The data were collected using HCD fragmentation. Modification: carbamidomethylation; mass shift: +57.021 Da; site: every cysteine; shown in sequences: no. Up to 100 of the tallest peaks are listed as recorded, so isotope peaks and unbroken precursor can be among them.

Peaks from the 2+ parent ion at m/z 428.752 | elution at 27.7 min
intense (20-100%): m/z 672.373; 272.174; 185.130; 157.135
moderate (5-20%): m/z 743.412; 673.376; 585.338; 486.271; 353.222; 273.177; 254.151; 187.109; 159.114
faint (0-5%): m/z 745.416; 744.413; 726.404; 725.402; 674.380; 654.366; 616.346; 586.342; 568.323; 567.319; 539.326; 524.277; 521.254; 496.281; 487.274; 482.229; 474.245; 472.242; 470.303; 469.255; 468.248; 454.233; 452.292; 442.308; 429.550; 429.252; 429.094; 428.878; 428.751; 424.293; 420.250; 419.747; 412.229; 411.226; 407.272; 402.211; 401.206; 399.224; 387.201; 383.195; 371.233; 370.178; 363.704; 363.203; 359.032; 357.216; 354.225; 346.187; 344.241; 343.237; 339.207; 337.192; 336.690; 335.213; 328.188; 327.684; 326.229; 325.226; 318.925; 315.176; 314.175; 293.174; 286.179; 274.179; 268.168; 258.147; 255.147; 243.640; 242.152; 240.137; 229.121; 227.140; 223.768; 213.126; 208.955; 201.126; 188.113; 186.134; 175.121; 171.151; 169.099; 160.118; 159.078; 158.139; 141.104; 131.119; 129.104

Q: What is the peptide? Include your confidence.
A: LASVVDPR, probability 0.99

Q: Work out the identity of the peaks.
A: 272.174: y_2+ | 672.373: y_6+ | 185.130: b_2+ | 157.135: a_2+ | 486.271: y_4+ | 673.376: y_6+ isotope | 273.177: y_2+ isotope | 743.412: y_7+ | 585.338: y_5+ | 159.114: int SV-CO | 353.222: b_4-H2O+ | 187.109: int SV | 254.151: b_3-H2O+ | 567.319: b_6-H2O+ | 744.413: y_7+ isotope | 487.274: y_4+ isotope | 175.121: y_1+ | 586.342: y_5+ isotope | 387.201: y_3+ | 411.226: int VVDP | 343.237: a_4+ | 186.134: b_2+ isotope | 158.139: a_2+ isotope | 419.747: parent-H2O++ | 401.206: int SVVD | 371.233: b_4+ | 674.380: y_6+ 2nd isotope | 568.323: b_6-H2O+ isotope | 327.684: y_6-H2O++ | 336.690: y_6++ | 255.147: y_2-NH3+ | 354.225: b_4-H2O+ isotope | 169.099: int SV-H2O | 240.137: int ASV-H2O | 159.078: int AS | 420.250: parent-H2O++ isotope | 363.203: y_7-H2O++ | 428.751: parent++ | 470.303: b_5+ | 412.229: int VVDP isotope | 286.179: int SVV | 274.179: y_2+ 2nd isotope | 429.252: parent++ isotope | 452.292: b_5-H2O+ | 725.402: y_7-H2O+ | 337.192: y_6++ isotope | 328.188: y_6-H2O++ isotope | 745.416: y_7+ 2nd isotope | 357.216: int ASVV | 314.175: int VVD | 258.147: int ASV | 654.366: y_6-H2O+ | 402.211: int SVVD isotope | 442.308: a_5+ | 344.241: a_4+ isotope | 370.178: y_3-NH3+ | 188.113: int SV isotope | 243.640: y_4++ | 160.118: int SV-CO isotope | 363.704: y_7-H2O++ isotope | 293.174: y_5++ | 726.404: y_7-H2O+ isotope | 315.176: int VVD isotope | 268.168: int SVV-H2O